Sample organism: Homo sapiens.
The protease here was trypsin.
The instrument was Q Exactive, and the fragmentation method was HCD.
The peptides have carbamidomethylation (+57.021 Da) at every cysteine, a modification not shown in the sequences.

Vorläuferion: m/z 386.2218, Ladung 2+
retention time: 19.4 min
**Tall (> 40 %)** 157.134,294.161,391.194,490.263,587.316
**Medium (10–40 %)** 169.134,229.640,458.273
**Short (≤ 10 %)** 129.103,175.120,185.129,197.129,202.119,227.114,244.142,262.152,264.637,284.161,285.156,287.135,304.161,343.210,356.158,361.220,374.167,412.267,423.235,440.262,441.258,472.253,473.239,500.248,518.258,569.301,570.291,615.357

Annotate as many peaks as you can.
157.13 -> a2; 169.13 -> int. PV-28; 185.13 -> b2; 197.13 -> int. PV; 244.14 -> int. SR; 284.16 -> int. PVS; 285.16 -> y5-18^2; 287.14 -> y2-17; 294.16 -> y5^2; 304.16 -> y2; 343.21 -> int. VSR; 374.17 -> y3-17; 391.19 -> y3; 440.26 -> int. PVSR; 472.25 -> y4-18; 473.24 -> y4-17; 490.26 -> y4; 569.30 -> y5-18; 570.29 -> y5-17; 587.32 -> y5

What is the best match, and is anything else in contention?
AIPVSRE (confidence 98%)

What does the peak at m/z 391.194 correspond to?
Identity of m/z 391.194: y3 - the last 3 residues (SRE), charge 1+.

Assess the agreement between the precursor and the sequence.
Calculated m/z 386.2216 implies an error of +0.5 ppm.

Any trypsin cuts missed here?
Yes: after R6 (1 in all).